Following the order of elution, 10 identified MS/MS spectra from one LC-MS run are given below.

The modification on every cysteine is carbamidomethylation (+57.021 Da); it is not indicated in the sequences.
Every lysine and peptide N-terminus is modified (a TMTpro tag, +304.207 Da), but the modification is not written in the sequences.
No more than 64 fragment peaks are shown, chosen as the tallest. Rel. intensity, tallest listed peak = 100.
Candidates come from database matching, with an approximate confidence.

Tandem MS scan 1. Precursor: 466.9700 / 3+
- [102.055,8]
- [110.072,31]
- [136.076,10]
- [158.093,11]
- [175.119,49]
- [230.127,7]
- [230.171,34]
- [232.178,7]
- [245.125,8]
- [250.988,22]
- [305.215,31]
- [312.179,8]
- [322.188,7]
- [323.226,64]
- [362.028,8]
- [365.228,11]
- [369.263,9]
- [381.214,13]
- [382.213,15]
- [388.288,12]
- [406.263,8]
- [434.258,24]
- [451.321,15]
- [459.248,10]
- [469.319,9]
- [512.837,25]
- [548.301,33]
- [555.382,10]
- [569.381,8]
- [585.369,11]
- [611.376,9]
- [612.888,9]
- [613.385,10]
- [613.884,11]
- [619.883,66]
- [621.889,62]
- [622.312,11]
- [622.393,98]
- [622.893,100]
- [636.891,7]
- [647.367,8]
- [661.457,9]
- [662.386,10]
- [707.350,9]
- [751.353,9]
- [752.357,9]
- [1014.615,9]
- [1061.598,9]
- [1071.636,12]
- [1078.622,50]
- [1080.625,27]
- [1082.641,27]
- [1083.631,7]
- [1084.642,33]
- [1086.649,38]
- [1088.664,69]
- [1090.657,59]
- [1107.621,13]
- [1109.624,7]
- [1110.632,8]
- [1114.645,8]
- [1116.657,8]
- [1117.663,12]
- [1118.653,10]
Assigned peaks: y1 at 175.119, y6 at 662.386, b1^2 at 369.263, b3^2 at 469.319, b4^2 at 512.837, b5^2 at 569.381, y1-NH3 at 158.093, y2-NH3 at 245.125, whole tag at 305.215
Proposed peptide: KISSLSR
Chance of being right: 90%
Explained intensity: 12%
Precursor neutral mass: 1397.888 Da

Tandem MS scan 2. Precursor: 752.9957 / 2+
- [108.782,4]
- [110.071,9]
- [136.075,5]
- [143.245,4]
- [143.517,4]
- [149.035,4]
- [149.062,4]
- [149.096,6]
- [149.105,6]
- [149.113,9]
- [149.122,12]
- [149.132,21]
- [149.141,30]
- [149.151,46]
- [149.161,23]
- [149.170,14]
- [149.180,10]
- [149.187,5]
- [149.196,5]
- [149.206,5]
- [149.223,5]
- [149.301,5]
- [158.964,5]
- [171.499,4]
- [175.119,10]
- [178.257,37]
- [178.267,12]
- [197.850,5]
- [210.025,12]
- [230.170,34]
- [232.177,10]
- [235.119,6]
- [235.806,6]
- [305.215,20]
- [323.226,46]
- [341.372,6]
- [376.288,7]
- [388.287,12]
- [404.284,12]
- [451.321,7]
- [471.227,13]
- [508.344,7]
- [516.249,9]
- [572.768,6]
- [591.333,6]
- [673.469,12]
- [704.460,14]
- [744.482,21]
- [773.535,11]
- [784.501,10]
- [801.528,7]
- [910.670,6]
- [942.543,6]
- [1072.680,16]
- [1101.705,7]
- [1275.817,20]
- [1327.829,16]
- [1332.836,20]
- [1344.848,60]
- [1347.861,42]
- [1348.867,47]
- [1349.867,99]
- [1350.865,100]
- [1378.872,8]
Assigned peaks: y1 at 451.321, y2 at 508.344, y4 at 704.460, y7 at 1101.705, b1 at 404.284, b3 at 673.469, b4 at 801.528, b4-NH3 at 784.501, a1 at 376.288, a4 at 773.535, parent-NH3^2 at 744.482, whole tag at 305.215
Proposed peptide: VLRQPVGK
Chance of being right: 90%
Explained intensity: 13%
Precursor neutral mass: 1503.977 Da

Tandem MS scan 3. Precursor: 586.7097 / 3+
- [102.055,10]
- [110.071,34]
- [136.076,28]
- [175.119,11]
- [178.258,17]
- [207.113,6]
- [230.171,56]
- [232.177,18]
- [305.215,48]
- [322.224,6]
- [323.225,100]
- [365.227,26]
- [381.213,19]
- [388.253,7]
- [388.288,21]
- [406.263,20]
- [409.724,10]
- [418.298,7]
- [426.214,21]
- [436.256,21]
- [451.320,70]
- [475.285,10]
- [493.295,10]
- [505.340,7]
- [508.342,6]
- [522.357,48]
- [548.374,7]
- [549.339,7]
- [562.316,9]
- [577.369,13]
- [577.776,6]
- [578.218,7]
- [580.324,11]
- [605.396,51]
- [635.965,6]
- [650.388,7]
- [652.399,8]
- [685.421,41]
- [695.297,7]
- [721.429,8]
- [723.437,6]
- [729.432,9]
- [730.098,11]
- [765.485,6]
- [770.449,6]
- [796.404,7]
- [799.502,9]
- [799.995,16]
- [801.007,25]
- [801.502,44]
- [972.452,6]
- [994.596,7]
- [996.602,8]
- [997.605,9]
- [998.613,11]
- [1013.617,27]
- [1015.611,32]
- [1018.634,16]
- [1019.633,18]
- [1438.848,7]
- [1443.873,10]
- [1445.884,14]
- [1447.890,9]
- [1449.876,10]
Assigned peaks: y1 at 451.320, y2 at 508.342, y3 at 605.396, b1 at 436.256, b2 at 549.339, b3 at 650.388, b4 at 721.429, b5^2 at 577.369, whole tag at 305.215
Proposed peptide: MITAKPGK
Chance of being right: 99%
Explained intensity: 20%
Precursor neutral mass: 1757.107 Da

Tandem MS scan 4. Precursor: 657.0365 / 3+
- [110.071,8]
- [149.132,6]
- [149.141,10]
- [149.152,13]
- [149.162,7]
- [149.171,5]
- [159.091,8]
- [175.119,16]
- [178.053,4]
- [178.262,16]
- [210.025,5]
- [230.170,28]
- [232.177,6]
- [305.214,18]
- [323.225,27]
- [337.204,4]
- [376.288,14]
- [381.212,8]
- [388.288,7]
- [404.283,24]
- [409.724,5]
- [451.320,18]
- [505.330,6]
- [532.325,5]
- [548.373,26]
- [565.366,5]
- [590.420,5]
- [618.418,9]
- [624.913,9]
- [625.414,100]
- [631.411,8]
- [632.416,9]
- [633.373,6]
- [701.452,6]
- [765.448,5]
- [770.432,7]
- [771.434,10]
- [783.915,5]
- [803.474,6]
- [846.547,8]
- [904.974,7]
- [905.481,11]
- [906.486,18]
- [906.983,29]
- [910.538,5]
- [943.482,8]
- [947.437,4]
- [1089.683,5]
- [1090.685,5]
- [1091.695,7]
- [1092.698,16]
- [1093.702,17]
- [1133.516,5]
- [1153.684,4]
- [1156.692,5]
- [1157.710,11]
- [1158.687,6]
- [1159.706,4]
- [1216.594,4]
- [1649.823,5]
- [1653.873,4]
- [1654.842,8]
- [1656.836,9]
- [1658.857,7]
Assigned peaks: y1 at 175.119, y8 at 947.437, y9 at 1133.516, b1 at 404.283, a1 at 376.288, imm(W) at 159.091, whole tag at 305.214
Proposed peptide: VKWCAVGQQER
Chance of being right: 90%
Explained intensity: 13%
Precursor neutral mass: 1968.088 Da

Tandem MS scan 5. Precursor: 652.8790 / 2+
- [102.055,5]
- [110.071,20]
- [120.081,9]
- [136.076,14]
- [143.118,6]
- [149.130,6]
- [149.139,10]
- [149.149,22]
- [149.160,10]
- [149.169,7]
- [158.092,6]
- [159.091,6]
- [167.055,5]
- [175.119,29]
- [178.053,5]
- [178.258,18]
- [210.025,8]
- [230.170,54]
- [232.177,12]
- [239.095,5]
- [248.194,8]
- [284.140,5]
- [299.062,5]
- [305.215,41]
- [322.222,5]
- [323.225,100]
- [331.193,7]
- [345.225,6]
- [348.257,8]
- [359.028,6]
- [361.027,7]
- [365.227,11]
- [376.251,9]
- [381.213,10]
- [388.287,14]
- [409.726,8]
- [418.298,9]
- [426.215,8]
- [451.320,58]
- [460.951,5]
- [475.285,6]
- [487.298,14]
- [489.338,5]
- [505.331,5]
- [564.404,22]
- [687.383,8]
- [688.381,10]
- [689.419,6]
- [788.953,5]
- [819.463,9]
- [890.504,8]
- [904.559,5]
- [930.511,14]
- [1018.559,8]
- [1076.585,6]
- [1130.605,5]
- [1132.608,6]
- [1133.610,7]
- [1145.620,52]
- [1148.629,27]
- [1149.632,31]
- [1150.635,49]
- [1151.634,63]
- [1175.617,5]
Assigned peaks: y1 at 175.119, y3 at 345.225, y5 at 487.298, y7 at 687.383, b1 at 376.251, b2 at 489.338, b4 at 689.419, y1-NH3 at 158.092, a1 at 348.257, imm(E) at 102.055, whole tag at 305.215
Proposed peptide: ALEAEAAGLR
Chance of being right: 90%
Explained intensity: 14%
Precursor neutral mass: 1303.743 Da

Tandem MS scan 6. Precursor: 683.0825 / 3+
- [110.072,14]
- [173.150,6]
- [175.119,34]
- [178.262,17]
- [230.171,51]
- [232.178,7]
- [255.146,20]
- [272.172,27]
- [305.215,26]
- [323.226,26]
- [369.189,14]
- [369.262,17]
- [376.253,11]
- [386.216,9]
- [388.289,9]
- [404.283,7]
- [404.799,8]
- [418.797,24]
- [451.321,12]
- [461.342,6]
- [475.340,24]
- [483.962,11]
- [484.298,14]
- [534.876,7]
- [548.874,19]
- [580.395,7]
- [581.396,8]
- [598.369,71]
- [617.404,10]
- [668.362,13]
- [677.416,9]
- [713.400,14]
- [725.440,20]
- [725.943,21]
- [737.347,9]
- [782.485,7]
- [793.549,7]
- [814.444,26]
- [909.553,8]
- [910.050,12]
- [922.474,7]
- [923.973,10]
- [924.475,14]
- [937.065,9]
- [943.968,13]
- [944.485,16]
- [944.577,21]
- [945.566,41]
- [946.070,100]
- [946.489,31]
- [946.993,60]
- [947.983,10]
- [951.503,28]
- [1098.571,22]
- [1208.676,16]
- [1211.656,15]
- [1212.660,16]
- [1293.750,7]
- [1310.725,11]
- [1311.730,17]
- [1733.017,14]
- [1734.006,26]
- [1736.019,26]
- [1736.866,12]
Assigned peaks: y1 at 175.119, y2 at 272.172, y3 at 386.216, y5 at 598.369, y6 at 713.400, y7 at 814.444, y8 at 951.503, y9 at 1098.571, y10 at 1211.656, y11 at 1310.725, b1^2 at 369.262, b2^2 at 418.797, b3^2 at 475.340, b4^2 at 548.874, b5^2 at 617.404, b7^2 at 725.440, b11^2 at 937.065, y2-NH3 at 255.146, y3-NH3 at 369.189, imm(H) at 110.072, whole tag at 305.215, b7^2 13C at 725.943, y10 13C at 1212.660, y11 13C at 1311.730
Proposed peptide: KVLFHTDLVNPR
Chance of being right: 99%
Explained intensity: 42%
Precursor neutral mass: 2046.226 Da

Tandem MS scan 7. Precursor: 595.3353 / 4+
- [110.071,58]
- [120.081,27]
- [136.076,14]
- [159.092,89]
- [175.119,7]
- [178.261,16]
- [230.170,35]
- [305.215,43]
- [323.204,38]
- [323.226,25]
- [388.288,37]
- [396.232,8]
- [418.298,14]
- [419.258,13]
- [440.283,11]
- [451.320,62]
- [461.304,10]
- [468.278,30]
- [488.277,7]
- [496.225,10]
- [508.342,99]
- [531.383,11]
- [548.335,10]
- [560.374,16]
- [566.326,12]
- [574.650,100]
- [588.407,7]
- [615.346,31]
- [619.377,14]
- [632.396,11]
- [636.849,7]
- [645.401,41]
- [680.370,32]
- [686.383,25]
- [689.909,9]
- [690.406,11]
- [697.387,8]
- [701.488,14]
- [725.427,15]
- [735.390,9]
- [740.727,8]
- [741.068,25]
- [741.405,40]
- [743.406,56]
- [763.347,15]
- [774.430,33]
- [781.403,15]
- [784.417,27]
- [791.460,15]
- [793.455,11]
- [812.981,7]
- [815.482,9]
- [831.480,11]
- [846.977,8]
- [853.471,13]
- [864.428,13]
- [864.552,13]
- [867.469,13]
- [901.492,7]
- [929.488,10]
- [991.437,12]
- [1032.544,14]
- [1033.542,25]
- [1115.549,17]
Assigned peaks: y1 at 451.320, y2 at 508.342, y3 at 645.401, y3^2 at 323.204, y4 at 831.480, y5^2 at 632.396, y6^2 at 689.909, y7^2 at 725.427, y9^2 at 846.977, b1 at 468.278, b2 at 615.346, b3 at 686.383, b4 at 743.406, b5 at 929.488, b7 at 1115.549, b8^2 at 774.430, b9^2 at 867.469, a1 at 440.283, a5 at 901.492, int(DK) at 548.335, int(ADK) at 619.377, imm(H) at 110.071, imm(F) at 120.081, imm(Y) at 136.076, imm(W) at 159.092, whole tag at 305.215, y6^2 13C at 690.406
Proposed peptide: YFAGWADKWHGK
Chance of being right: 99%
Explained intensity: 55%
Precursor neutral mass: 2377.312 Da

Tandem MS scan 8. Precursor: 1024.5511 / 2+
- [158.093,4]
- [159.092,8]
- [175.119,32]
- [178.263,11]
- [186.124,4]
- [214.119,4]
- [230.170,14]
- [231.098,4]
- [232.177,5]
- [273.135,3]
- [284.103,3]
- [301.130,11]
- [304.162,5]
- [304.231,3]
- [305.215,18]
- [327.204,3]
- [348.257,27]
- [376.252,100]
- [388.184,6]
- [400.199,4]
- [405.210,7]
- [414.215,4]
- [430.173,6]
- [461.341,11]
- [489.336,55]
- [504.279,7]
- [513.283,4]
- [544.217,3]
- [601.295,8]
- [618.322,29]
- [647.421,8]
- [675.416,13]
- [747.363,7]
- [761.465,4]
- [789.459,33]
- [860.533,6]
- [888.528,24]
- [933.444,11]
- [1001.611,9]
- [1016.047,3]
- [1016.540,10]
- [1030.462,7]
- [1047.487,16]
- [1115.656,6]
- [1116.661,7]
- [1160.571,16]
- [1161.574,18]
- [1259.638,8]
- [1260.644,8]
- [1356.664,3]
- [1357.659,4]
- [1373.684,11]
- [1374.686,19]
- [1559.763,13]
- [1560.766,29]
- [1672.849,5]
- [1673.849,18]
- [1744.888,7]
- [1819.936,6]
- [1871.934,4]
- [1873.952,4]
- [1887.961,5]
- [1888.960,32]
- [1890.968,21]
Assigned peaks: y1 at 175.119, y2 at 304.162, y3 at 405.210, y4 at 504.279, y5 at 618.322, y6 at 747.363, y7 at 933.444, y8 at 1047.487, y9 at 1160.571, y10 at 1259.638, y11 at 1373.684, y12 at 1559.763, y13 at 1672.849, b1 at 376.252, b2 at 489.336, b3 at 675.416, b4 at 789.459, b5 at 888.528, b6 at 1001.611, b7 at 1115.656, y1-NH3 at 158.093, y3-NH3 at 388.184, y5-NH3 at 601.295, y8-NH3 at 1030.462, y11-NH3 at 1356.664, a1 at 348.257, a2 at 461.341, a3 at 647.421, a4 at 761.465, a5 at 860.533, int(NV-CO) at 186.124, int(NV) at 214.119, int(TE) at 231.098, int(WN-CO) at 273.135, int(WN) at 301.130, int(NVI) at 327.204, int(WNV) at 400.199, int(IWN) at 414.215, int(NWE) at 430.173, int(IWNV) at 513.283, int(NWEN) at 544.217, imm(W) at 159.092, whole tag at 305.215, b7 13C at 1116.661, y9 13C at 1161.574, y10 13C at 1260.644, y11-NH3 13C at 1357.659
Proposed peptide: AIWNVINWENVTER
Chance of being right: 99%
Explained intensity: 76%
Precursor neutral mass: 2047.088 Da

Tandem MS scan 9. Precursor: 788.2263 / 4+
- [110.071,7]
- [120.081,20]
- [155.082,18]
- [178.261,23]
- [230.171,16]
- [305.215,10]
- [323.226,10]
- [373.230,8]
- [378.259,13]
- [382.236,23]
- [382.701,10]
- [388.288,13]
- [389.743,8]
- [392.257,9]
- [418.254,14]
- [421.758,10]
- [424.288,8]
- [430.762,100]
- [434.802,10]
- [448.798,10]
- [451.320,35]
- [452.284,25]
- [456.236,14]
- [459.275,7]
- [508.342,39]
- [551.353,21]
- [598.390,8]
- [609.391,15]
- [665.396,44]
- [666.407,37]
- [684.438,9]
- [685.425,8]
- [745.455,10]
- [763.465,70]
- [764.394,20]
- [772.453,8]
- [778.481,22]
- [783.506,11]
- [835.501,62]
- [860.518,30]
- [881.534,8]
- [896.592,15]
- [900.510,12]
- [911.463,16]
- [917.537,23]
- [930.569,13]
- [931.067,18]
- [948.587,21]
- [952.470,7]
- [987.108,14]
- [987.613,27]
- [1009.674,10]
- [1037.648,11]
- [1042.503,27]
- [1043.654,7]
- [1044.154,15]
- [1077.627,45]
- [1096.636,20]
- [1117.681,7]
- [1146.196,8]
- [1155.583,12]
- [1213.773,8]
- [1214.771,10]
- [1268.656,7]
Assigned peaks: y1 at 451.320, y2 at 508.342, y3 at 609.391, y4 at 666.407, y5 at 763.465, y5^2 at 382.236, y6 at 860.518, y6^2 at 430.762, y7 at 917.537, y7^2 at 459.275, b1 at 452.284, b2 at 551.353, b3 at 665.396, b4 at 778.481, b5 at 835.501, b6 at 948.587, b7 at 1077.627, b12^2 at 930.569, b13^2 at 987.108, b14^2 at 1043.654, y5-H2O at 745.455, y5-H2O^2 at 373.230, y6-H2O^2 at 421.758, y7-NH3 at 900.510, a1 at 424.288, int(GP) at 155.082, int(PPKG) at 684.438, int(PPKGV) at 783.506, int(PPKGVL) at 896.592, imm(F) at 120.081, whole tag at 305.215, b12^2 13C at 931.067, b13^2 13C at 987.613, b14^2 13C at 1044.154
Proposed peptide: FVNLGIEPPKGVLLFGPPGTGK
Chance of being right: 99%
Explained intensity: 70%
Precursor neutral mass: 3148.876 Da

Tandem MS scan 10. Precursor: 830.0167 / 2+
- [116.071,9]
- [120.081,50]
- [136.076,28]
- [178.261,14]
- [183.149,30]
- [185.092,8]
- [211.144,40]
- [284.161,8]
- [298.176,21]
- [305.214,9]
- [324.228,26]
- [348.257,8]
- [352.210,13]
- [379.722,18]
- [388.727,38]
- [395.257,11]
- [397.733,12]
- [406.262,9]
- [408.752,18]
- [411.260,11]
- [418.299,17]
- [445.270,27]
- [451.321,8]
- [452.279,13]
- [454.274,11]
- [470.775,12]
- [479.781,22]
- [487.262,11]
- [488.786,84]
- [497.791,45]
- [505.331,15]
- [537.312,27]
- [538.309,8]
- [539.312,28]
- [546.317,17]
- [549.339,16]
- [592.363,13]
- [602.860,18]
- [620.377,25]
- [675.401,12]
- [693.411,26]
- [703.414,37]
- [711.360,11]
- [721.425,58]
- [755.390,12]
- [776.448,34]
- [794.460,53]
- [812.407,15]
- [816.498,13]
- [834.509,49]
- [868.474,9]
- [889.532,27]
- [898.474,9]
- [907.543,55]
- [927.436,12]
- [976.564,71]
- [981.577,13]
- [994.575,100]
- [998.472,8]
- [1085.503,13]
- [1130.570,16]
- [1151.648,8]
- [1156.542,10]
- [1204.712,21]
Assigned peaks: y1 at 116.071, b1 at 406.262, b2 at 505.331, b3 at 592.363, b4 at 693.411, b5 at 794.460, b6 at 907.543, b7 at 994.575, b9 at 1204.712, y2-H2O at 211.144, y3-H2O at 324.228, b4-H2O at 675.401, b5-H2O at 776.448, b6-H2O at 889.532, b7-H2O at 976.564, int(ISP) at 298.176, int(ISPL) at 411.260, whole tag at 305.214
Proposed peptide: TVSTTISPLLLIP
Chance of being right: 99%
Explained intensity: 37%
Precursor neutral mass: 1658.019 Da

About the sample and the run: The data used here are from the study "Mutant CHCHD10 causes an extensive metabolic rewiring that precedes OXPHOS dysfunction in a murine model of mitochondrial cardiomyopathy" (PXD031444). The sample was sourced from Mus musculus. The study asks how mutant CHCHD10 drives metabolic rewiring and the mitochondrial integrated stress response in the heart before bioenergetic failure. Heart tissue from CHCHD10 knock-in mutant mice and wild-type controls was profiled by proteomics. Sample details: material: heart. Proteolysis was carried out with trypsin. Instrument used: Orbitrap Fusion Lumos. Fragmentation used: HCD.